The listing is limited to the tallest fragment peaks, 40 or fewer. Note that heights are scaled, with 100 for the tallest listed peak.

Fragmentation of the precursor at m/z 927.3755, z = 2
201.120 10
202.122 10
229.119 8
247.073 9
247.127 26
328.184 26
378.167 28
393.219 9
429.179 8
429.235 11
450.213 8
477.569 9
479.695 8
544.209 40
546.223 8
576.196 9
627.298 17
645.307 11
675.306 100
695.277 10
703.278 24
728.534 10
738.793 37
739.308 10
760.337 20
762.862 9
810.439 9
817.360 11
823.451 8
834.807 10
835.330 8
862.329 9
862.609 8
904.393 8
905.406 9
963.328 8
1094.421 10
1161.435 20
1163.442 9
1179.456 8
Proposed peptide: EVVTSEDGSDC(cam)PEAMDL (confidence 0.99)
Modifications: carbamidomethylation on C11
Formula: C73H116N18O34S2
Calculated monoisotopic mass: 1852.7343 Da
Mass error: +1.2 ppm
Cleavages seen: 11 of 16
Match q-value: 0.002
Protein: Fibrinogen alpha chain (FGA, P02671)
Location: 481-497
Organism: Homo sapiens
Precursor neutral mass: 1852.736 Da
Peak assignments:
201.120 10 a_2
202.122 10 ?
229.119 8 b_2
247.073 9 int MD
247.127 26 y_2
328.184 26 b_3
378.167 28 y_3
393.219 9 ?
429.179 8 int PEAM
429.235 11 b_4
450.213 8 ?
477.569 9 ?
479.695 8 ?
544.209 40 int PEAMD
546.223 8 ?
576.196 9 ?
627.298 17 b_6-18
645.307 11 b_6
675.306 100 y_6
695.277 10 ?
703.278 24 ?
728.534 10 ?
738.793 37 ?
739.308 10 ?
760.337 20 b_7
762.862 9 ?
810.439 9 ?
817.360 11 b_8
823.451 8 ?
834.807 10 ?
835.330 8 y_7
862.329 9 ?
862.609 8 ?
904.393 8 b_9
905.406 9 ?
963.328 8 ?
1094.421 10 y_10
1161.435 20 b_11-18
1163.442 9 ?
1179.456 8 b_11

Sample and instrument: Species in the dataset: Homo sapiens and Sus scrofa domesticus. The digesting enzyme was trypsin. The instrument used was Bruker Daltonics timsTOF series.